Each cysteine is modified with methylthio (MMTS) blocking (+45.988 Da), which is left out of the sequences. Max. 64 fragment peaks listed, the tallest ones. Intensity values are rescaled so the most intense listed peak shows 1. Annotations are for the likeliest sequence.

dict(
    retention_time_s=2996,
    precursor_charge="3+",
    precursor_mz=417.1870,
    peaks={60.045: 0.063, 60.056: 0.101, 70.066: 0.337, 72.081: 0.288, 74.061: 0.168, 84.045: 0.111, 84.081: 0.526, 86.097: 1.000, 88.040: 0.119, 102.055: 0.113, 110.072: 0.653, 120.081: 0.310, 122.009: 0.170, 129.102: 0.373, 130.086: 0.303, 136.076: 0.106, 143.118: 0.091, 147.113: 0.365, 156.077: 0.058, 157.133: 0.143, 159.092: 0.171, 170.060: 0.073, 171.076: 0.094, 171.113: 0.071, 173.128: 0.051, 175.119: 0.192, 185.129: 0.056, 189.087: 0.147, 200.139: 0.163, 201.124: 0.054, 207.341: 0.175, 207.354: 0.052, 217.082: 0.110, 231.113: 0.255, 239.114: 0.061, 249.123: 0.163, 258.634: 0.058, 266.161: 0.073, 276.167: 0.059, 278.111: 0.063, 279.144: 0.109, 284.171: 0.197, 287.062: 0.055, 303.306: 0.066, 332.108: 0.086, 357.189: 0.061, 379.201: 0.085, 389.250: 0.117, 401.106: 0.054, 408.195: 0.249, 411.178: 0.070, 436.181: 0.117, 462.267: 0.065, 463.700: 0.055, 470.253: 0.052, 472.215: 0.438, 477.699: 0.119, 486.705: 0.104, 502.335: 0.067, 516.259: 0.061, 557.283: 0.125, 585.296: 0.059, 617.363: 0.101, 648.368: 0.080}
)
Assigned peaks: 147.11 -> y1 +K; 74.06 -> y1^2+; 379.20 -> y3 +TM; 516.26 -> y4 +H; 258.63 -> y4^2+; 357.19 -> b3 +RAE; 472.22 -> b4 +D; 585.30 -> b5 +L; 436.18 -> b7^2+ +CH; 486.71 -> b8^2+ +T; 129.10 -> y1-H2O; 130.09 -> y1-NH3; 477.70 -> b8-H2O^2+; 84.05 -> immonium E-H2O; 84.08 -> immonium K-NH3; 86.10 -> immonium L/I; 88.04 -> immonium D; 102.06 -> immonium E; 110.07 -> immonium H
Likeliest peptide: RAEDLCHTMK
Match probability: 99%
Modified residues: only the fixed ones; Formula: C49H84N16O16S3; Precursor mass error: -1.7 ppm; Matched intensity: 48%; Bonds covered: 7 of 9; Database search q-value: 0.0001; Order not fixed by the main ion series: R1-E3
Probably co-isolated: TDDLITR [z=2] - 175.12 -> y1; 217.08 -> b2; 276.17 -> y2; 332.11 -> b3; 389.25 -> y3; 502.34 -> y4; 617.36 -> y5

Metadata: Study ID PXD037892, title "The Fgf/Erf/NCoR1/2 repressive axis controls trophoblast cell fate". Source species: Mus musculus. Sample conditions: strain: TSGFP trophoblast stem cell line; material: trophoblast stem cells; genotype: Tbl1x-3xFlag overexpression; treatment: PD0325901; dose: 3 µM; extract: anti-FLAG co-immunoprecipitation of nuclear extract, on-bead digest; method: Q Exactive HF. Proteolysis was carried out with trypsin. Which fragmentation method? HCD.